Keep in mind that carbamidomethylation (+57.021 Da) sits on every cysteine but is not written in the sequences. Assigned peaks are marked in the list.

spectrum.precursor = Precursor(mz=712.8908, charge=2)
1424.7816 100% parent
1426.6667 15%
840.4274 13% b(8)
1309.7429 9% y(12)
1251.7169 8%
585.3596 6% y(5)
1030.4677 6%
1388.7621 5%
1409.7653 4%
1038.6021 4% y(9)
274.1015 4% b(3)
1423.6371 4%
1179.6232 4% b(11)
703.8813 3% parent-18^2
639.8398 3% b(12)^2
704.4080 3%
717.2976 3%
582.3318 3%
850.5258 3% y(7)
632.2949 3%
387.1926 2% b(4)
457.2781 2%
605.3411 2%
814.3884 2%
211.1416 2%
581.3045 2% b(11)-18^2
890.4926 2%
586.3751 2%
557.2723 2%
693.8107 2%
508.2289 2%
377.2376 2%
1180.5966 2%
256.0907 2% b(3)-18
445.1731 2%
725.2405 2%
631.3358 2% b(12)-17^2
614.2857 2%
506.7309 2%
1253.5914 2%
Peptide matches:
- DSALSTHKPIEVK (confidence 99%)
Mods: none
Formula: C62H105N17O21
Calculated monoisotopic mass: 1423.7671 Da
Mass error: -0.0 ppm
Share of listed intensity explained: 65%
Bonds covered: 7 of 12
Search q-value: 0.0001
Order not shown by the fragments: S2-A3, S5-T6, H7-K8, P9-E11

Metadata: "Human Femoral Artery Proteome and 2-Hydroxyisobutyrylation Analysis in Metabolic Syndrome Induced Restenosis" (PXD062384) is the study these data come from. Sample from Homo sapiens. Proteins were cut into peptides with trypsin. For these measurements the instrument was timsTOF Pro. Multiply charged fragments may be listed at their singly charged m/z, since the data were charge-deconvoluted.